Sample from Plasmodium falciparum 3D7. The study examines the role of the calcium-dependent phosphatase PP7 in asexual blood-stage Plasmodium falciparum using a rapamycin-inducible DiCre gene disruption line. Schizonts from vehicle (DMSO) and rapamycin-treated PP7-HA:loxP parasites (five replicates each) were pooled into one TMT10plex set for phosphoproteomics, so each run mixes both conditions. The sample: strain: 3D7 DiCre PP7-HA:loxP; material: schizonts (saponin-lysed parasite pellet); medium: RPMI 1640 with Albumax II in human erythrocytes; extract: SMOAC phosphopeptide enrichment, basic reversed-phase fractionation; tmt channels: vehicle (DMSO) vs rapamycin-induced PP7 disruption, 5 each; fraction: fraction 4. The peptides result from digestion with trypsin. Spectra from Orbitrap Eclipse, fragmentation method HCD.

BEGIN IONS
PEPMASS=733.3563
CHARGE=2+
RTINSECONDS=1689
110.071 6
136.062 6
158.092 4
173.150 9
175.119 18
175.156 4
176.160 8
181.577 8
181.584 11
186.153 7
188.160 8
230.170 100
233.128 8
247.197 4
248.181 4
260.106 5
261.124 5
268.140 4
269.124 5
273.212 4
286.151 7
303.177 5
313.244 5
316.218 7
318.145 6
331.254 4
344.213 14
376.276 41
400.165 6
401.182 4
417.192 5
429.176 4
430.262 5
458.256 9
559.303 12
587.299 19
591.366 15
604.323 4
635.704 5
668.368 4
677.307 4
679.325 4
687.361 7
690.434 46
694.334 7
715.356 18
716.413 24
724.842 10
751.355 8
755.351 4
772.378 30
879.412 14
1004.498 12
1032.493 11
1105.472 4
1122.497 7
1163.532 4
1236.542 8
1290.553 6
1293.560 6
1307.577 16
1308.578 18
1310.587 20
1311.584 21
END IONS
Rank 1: [TMT6plex]-NNEQGPYMQR
Estimated probability: 0.99
Modified residues: a TMT 6/10/11-plex tag on the N-terminus
Backbone bonds with an ion: 8 of 9
Protein match: RNA-binding protein, putative (PF3D7_1360900.1, C0H5J5)
Taxon: Plasmodium falciparum
Assignments:
y1-17	158.09
y1	175.12
intact tag	230.17
y2-17	286.15
y2	303.18
a1	316.22
int. GPY	318.15
b1	344.21
y3-17	417.19
int. NEQG	429.18
a2	430.26
b2	458.26
a3	559.30
b3	587.30
y5-17	677.31
a4	687.36
y5	694.33
b4	715.36
precursor-17^2+	724.84
y6	751.36
b5-17	755.35
b5	772.38
y7	879.41
a7	1004.50
b7	1032.49
y9-17	1105.47
y9	1122.50
b8	1163.53